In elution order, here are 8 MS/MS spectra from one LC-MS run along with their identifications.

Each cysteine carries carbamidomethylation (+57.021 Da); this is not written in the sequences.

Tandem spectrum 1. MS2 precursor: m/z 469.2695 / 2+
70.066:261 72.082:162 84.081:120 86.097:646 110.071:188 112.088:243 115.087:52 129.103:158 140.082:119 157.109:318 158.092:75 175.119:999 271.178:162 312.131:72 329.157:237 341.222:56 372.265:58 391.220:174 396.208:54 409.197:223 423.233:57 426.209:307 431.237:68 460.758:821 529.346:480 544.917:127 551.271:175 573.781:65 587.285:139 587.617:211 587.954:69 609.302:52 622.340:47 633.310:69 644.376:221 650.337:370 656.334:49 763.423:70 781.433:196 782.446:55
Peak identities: imm(V) (72.082) | imm(L/I) (86.097) | imm(H) (110.071) | imm(R-17) (112.088) | y1-18 (157.109) | y1-17 (158.092) | y1 (175.119) | y2-17 (271.178) | y7^2+ (391.220) | b3 (409.197) | precursor-17^2+ (460.758) | y5 (529.346) | b5 (551.271) | a6 (622.340) | b6-17 (633.310) | y6 (644.376) | b6 (650.337) | b7 (763.423) | y7 (781.433)
Sequences that fit:
#1 RHDAAVIR: 99%
Formula: C39H68N16O11
Matched intensity: 70%
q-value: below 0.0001
Observed mass: 936.524 Da

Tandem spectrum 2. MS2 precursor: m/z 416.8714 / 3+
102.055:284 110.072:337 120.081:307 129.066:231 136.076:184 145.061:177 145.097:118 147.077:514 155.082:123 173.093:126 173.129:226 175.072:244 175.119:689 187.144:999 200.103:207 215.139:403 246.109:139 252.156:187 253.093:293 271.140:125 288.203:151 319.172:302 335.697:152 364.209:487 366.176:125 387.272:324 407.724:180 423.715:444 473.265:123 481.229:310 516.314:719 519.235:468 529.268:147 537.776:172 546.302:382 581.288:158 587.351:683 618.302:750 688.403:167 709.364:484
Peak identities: imm(H) (110.072) | imm(Y) (136.076) | a2 (147.077) | b2 (175.072) | y1 (175.119) | y3 (319.172) | internal IDH (366.176) | y7^2+ (423.715) | y8^2+ (481.229) | y9^2+ (537.776) | y5 (546.302) | y10^2+ (581.288) | y6 (709.364)
Sequences that fit:
#1 SSIDHYQVGSR: 99%
Formula: C52H81N17O19
Matched intensity: 34%
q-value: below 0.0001
Observed mass: 1247.592 Da
Likely also present: SGTAEVLR, charge 2, m/z 416.73; its peaks: b2 (145.061) | b3 (246.109) | y2 (288.203) | y3 (387.272) | y4 (516.314) | y5 (587.351) | y6 (688.403)

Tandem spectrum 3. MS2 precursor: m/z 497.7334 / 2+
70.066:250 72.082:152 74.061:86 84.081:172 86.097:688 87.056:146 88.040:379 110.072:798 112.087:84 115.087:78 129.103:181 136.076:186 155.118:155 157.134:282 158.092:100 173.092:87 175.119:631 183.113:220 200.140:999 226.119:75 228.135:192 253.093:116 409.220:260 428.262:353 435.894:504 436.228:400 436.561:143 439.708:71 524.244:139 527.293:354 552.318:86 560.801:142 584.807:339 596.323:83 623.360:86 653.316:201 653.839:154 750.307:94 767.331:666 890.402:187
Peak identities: imm(L/I) (86.097) | a1 (87.056) | imm(D) (88.040) | imm(R-17) (112.087) | imm(Y) (136.076) | y1-17 (158.092) | y1 (175.119) | a2 (200.140) | b2 (228.135) | y3 (409.220) | y4 (524.244) | y6-17 (750.307) | y6 (767.331)
Sequences that fit:
#1 NLNEDAYR: 99%
Formula: C41H63N13O16
Matched intensity: 44%
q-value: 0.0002
Observed mass: 993.452 Da

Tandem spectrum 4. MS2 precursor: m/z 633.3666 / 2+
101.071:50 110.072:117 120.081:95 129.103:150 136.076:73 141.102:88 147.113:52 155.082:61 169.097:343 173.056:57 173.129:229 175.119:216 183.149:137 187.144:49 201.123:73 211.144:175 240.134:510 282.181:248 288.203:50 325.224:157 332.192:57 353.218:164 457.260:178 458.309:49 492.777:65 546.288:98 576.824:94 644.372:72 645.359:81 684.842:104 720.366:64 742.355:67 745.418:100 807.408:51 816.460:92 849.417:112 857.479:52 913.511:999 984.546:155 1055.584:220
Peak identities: internal PA-28 (141.102) | internal PA (169.097) | y1 (175.119) | a2 (183.149) | b2 (211.144) | internal PAA (240.134) | b3 (282.181) | a4 (325.224) | b4 (353.218) | y9^2+ (457.260) | y4 (458.309) | y10^2+ (492.777) | y12^2+ (576.824) | y6 (644.372) | y7 (745.418) | y8 (816.460) | y9 (913.511) | y10 (984.546) | y11 (1055.584)
Sequences that fit:
#1 LPAAPATGELVAR: 99%
Formula: C56H96N16O17
Matched intensity: 70%
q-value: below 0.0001
Observed mass: 1264.719 Da

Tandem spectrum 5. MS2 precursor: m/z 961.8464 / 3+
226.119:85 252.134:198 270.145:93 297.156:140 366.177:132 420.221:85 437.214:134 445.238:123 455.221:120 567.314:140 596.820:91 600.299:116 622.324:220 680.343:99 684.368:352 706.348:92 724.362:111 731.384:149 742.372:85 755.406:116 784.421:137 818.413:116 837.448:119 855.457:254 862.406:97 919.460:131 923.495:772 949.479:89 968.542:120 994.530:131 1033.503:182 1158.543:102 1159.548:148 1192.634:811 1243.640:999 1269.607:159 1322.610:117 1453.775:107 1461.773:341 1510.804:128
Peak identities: internal PAG (226.119) | internal APT-18 (252.134) | internal APT (270.145) | internal PAGA (297.156) | y14^2+ (596.820) | b6 (600.299) | y8 (684.368) | y17^2+ (731.384) | y9 (755.406) | b8 (784.421) | b9-18 (837.448) | b9 (855.457) | y11 (923.495) | b10 (968.542) | y12 (994.530) | y14 (1192.634) | y17 (1461.773)
Sequences that fit:
#1 AQTDAILAALPAGASAPTAPTAPAAPSGGAAPK: 90%
Formula: C126H207N35O42
Matched intensity: 52%
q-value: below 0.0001
Observed mass: 2882.517 Da

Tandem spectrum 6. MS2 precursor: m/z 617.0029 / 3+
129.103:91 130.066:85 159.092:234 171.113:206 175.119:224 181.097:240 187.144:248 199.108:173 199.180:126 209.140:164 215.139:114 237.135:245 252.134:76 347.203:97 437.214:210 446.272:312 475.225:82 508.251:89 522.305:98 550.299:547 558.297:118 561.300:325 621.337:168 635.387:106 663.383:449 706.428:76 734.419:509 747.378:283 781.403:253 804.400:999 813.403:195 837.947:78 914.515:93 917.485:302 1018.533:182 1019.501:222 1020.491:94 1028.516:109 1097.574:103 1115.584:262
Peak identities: imm(W) (159.092) | internal VA (171.113) | y1 (175.119) | internal PT-18 (181.097) | internal TL-28 (187.144) | internal PT (199.108) | a2 (209.140) | internal TL (215.139) | b2 (237.135) | y3 (347.203) | b4 (437.214) | y4 (446.272) | a5 (522.305) | b5 (550.299) | y10^2+ (558.297) | y5 (561.300) | a6 (635.387) | b6 (663.383) | a7 (706.428) | b7 (734.419) | y6 (747.378) | y7 (804.400) | b16^2+ (837.947) | b9-18 (914.515) | y8 (917.485) | y9 (1018.533) | y10-18 (1097.574) | y10 (1115.584)
Sequences that fit:
#1 HVAELIAPTLGWDVTAR: 99%
Formula: C84H133N23O24
Matched intensity: 81%
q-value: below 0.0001
Observed mass: 1847.987 Da

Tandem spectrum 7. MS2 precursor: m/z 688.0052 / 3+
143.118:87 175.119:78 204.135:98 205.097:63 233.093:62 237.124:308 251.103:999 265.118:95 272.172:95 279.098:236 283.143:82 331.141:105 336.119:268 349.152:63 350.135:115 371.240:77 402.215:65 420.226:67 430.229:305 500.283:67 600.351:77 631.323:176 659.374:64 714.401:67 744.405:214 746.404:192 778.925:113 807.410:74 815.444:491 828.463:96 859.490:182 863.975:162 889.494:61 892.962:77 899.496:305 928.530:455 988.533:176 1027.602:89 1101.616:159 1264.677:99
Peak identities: y2 (204.135) | a2 (251.103) | b2 (279.098) | b3 (336.119) | internal SDF (350.135) | y4 (430.229) | y6 (659.374) | y7 (746.404) | y14^2+ (807.410) | y8 (859.490) | y9 (988.533) | y10 (1101.616) | y11 (1264.677)
Sequences that fit:
#1 DYGLSDFYLELSTKPEGK: 99%
Formula: C94H140N20O32
Matched intensity: 45%
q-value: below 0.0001
Observed mass: 2060.994 Da

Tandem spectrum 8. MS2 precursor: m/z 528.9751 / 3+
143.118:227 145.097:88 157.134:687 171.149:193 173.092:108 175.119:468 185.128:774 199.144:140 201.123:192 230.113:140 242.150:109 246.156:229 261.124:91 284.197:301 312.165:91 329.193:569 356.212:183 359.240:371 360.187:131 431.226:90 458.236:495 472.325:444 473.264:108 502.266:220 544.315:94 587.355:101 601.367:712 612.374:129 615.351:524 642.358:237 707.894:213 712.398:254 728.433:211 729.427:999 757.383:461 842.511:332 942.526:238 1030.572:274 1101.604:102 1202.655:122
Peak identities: internal TA-28 (145.097) | a2 (157.134) | internal VV-28 (171.149) | internal TA (173.092) | y1 (175.119) | b2 (185.128) | internal VV (199.144) | internal VT (201.123) | internal TAG (230.113) | internal IQ (242.150) | y2 (246.156) | b3 (284.197) | y6-18^2+ (356.212) | y3 (359.240) | y4 (472.325) | y5 (601.367) | b7 (612.374) | y12-18^2+ (642.358) | y6-17 (712.398) | y6 (729.427) | y7 (842.511) | y9 (1030.572) | y10 (1101.604) | y11 (1202.655)
Sequences that fit:
#1 ALVVTAGMIQEILAR: 99%
Formula: C70H125N19O20S
Matched intensity: 66%
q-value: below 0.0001
Observed mass: 1583.903 Da

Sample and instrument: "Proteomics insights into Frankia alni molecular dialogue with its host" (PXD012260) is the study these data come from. Sampled organism(s): Frankia alni ACN14a. Sample details: strain: ACN14a. The digestion used trypsin. The peptides were measured on Q Exactive.